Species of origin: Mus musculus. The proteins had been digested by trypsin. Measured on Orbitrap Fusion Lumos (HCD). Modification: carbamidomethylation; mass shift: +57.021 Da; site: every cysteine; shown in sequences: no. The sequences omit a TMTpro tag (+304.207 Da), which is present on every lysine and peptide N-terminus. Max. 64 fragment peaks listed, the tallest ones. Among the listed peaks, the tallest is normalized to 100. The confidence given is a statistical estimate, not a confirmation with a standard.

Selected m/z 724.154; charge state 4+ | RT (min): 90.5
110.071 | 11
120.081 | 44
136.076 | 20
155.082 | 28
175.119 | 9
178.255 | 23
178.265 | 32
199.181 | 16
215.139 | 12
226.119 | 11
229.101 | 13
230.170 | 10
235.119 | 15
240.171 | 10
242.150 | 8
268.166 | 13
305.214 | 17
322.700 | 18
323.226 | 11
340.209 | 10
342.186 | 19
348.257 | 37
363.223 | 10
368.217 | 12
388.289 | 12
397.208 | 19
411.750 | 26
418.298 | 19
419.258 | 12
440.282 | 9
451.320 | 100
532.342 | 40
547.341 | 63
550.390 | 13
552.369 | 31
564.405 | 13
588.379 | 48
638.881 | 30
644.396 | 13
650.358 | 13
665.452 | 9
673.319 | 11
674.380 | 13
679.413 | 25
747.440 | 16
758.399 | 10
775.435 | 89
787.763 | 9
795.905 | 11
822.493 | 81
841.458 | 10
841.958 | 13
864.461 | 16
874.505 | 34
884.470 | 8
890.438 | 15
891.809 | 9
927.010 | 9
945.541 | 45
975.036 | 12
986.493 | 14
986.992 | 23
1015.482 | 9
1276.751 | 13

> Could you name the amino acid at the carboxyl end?
Lysine, i.e. K.

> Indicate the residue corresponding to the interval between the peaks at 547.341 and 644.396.
The match is proline (P): gap 97.055, residue mass 97.053.

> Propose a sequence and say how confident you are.
IEPMVAPGIEFEPMLIPHHK, high

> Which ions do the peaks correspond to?
y1 +K: 451.320
y2 +H: 588.379
y3^2 +H: 363.223
y4 +P: 822.493
y4^2: 411.750
y8: 1276.751
y8^2: 638.881
y11^2 +EFE: 841.458
y14^2 +PGI: 975.036
y14^3: 650.358
b1 +I: 418.298
b2 +E: 547.341
b3 +P: 644.396
b4 +M: 775.435
b5 +V: 874.505
b6 +A: 945.541
a4: 747.440
int PG: 155.082
int APG: 226.119
int PM: 229.101
int PH: 235.119
int VAP: 268.166
int PML: 342.186
int PGIE: 397.208
int PGIEFE: 673.319
imm H: 110.071
imm F: 120.081
whole tag: 305.214
y11^2 isotope: 841.958

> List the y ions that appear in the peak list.
y1, y2, y3, y4, y8, y11 and y14.

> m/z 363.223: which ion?
The identity of the m/z 363.223 peak is y3^2: the last 3 residues (HHK), charge 2+.